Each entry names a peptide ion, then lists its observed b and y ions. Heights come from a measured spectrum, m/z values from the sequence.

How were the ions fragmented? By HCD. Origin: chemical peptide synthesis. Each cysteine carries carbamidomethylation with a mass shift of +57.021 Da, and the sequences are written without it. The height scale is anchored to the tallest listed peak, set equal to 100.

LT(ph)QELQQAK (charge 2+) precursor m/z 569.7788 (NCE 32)
147.113 | 24 <y1>
218.150 | 28 <y2>
294.179 | 1 <y5^2>
295.105 | 12 <b2>
346.208 | 40 <y3>
422.730 | 6 <y7^2>
474.267 | 53 <y4>
552.207 | 3 <b4>
587.351 | 87 <y5>
716.394 | 100 <y6>
793.349 | 2 <b6>
844.452 | 50 <y7>
1025.466 | 4 <y8>

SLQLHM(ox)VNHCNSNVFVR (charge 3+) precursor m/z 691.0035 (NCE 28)
175.119 | 40 <y1>
201.123 | 60 <b2>
329.182 | 60 <b3>
566.769 | 40 <y9^2>
673.325 | 60 <y11^2>
721.399 | 20 <y6>
746.843 | 40 <y12^2>
815.372 | 100 <y13^2>
835.442 | 60 <y7>
871.914 | 60 <y14^2>
935.944 | 60 <y15^2>
995.473 | 40 <y8>

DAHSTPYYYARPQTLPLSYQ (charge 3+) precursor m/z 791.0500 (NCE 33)
147.076 | 100 <y1>
310.140 | 38 <y2>
324.130 | 46 <b3>
397.172 | 6 <y3>
411.162 | 21 <b4>
512.210 | 20 <b5>
607.309 | 14 <y5>
663.299 | 2 <b11^2>
772.326 | 3 <b7>
775.855 | 3 <b13^2>
826.379 | 13 <b14^2>
882.921 | 19 <b15^2>
931.447 | 2 <b16^2>
935.389 | 3 <b8>
987.989 | 3 <b17^2>
1031.505 | 2 <b18^2>
1436.753 | 1 <y12>

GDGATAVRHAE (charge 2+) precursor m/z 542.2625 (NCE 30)
148.060 | 13 <y1>
173.056 | 13 <b2>
219.098 | 16 <y2>
230.077 | 46 <b3>
301.114 | 18 <b4>
341.685 | 5 <y6^2>
356.156 | 14 <y3>
392.209 | 45 <y7^2>
402.162 | 13 <b5>
427.728 | 17 <y8^2>
433.217 | 29 <b9^2>
456.238 | 93 <y9^2>
468.736 | 46 <b10^2>
512.258 | 33 <y4>
513.752 | 14 <y10^2>
572.267 | 9 <b7>
611.326 | 43 <y5>
682.363 | 59 <y6>
728.369 | 13 <b8>
783.411 | 100 <y7>
854.448 | 6 <y8>
865.427 | 16 <b9>
911.469 | 15 <y9>

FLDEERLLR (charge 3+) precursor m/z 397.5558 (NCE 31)
175.119 | 17 <y1>
261.160 | 2 <b2>
279.198 | 9 <y4^2>
288.203 | 5 <y2>
343.719 | 30 <y5^2>
401.287 | 7 <y3>
408.240 | 44 <y6^2>
465.754 | 100 <y7^2>
522.296 | 94 <y8^2>

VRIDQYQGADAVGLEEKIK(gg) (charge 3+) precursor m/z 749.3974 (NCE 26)
256.177 | 2 <b2>
261.156 | 18 <y1>
374.240 | 5 <y2>
437.256 | 4 <y6^2>
452.238 | 7 <b7^2>
465.766 | 4 <y7^2>
480.749 | 9 <b8^2>
484.288 | 3 <b4>
502.335 | 8 <y3>
515.301 | 8 <y8^2>
516.267 | 8 <b9^2>
550.819 | 1 <y9^2>
573.781 | 44 <b10^2>
609.299 | 37 <b11^2>
612.346 | 10 <b5>
631.377 | 22 <y4>
658.833 | 9 <b12^2>
672.362 | 2 <y12^2>
687.344 | 11 <b13^2>
743.886 | 2 <b14^2>
760.420 | 39 <y5>
775.410 | 12 <b6>
873.504 | 21 <y6>
903.468 | 17 <b7>
930.525 | 100 <y7>
936.976 | 2 <b17^2>
960.490 | 5 <b8>
993.518 | 12 <b18^2>
1029.594 | 17 <y8>
1031.527 | 8 <b9>
1100.631 | 4 <y9>
1146.554 | 16 <b10>
1215.658 | 6 <y10>
1217.591 | 35 <b11>
1316.659 | 11 <b12>
1343.717 | 3 <y12>
1373.681 | 9 <b13>

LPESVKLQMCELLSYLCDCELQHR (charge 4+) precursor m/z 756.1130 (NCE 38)
175.119 | 57 <y1>
211.144 | 25 <b2>
312.178 | 52 <y2>
340.187 | 6 <b3>
421.701 | 12 <y6^2>
440.236 | 41 <y3>
479.214 | 5 <y7^2>
526.287 | 6 <b5>
553.320 | 43 <y4>
559.229 | 25 <y8^2>
615.771 | 15 <y9^2>
654.382 | 13 <b6>
658.323 | 29 <b11^2>
682.363 | 30 <y5>
740.819 | 7 <y11^2>
842.394 | 75 <y6>
957.421 | 61 <y7>
1117.451 | 100 <y8>
1230.535 | 50 <y9>
1315.638 | 6 <b11>
1393.599 | 11 <y10>
1480.631 | 33 <y11>
1593.715 | 8 <y12>

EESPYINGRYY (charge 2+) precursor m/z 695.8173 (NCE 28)
182.081 | 14 <y1>
259.092 | 21 <b2>
345.145 | 7 <y2>
346.124 | 7 <b3>
474.732 | 3 <y7^2>
501.246 | 3 <y3>
523.259 | 85 <y8^2>
558.267 | 34 <y4>
566.775 | 31 <y9^2>
606.241 | 2 <b5>
672.310 | 100 <y5>
719.325 | 4 <b6>
785.394 | 59 <y6>
948.457 | 30 <y7>
1045.510 | 70 <y8>
1046.490 | 32 <b9>
1132.542 | 32 <y9>
1209.553 | 2 <b10>

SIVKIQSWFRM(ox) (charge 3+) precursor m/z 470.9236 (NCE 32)
166.053 | 14 <y1>
201.123 | 46 <b2>
300.192 | 4 <b3>
322.154 | 15 <y2>
469.223 | 58 <y3>
556.289 | 62 <y8^2>
605.824 | 54 <y9^2>
655.302 | 33 <y4>
742.334 | 78 <y5>
870.393 | 81 <y6>
983.477 | 100 <y7>

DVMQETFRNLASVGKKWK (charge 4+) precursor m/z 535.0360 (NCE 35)
147.113 | 42 <y1>
197.132 | 6 <y4^3>
215.103 | 100 <b2>
249.162 | 2 <y6^3>
323.705 | 8 <y5^2>
333.192 | 25 <y2>
346.143 | 4 <b3>
373.240 | 10 <y6^2>
416.756 | 14 <y7^2>
452.274 | 8 <y8^2>
461.287 | 13 <y3>
478.617 | 3 <y12^3>
512.300 | 9 <y13^3>
555.314 | 21 <y14^3>
565.838 | 4 <y10^2>
589.382 | 3 <y4>
598.000 | 43 <y15^3>
641.680 | 97 <y16^3>
643.888 | 16 <y11^2>
646.404 | 23 <y5>
717.422 | 7 <y12^2>
745.472 | 5 <y6>
767.946 | 25 <y13^2>
832.468 | 76 <y14^2>
896.497 | 19 <y15^2>
903.541 | 8 <y8>

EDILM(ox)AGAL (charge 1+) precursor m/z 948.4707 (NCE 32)
132.102 | 4 <y1>
203.139 | 6 <y2>
245.077 | 53 <b2>
331.198 | 11 <y4>
358.161 | 100 <b3>
471.245 | 43 <b4>
478.233 | 26 <y5>
591.317 | 7 <y6>
618.280 | 25 <b5>
689.317 | 6 <b6>
746.339 | 11 <b7>
817.376 | 9 <b8>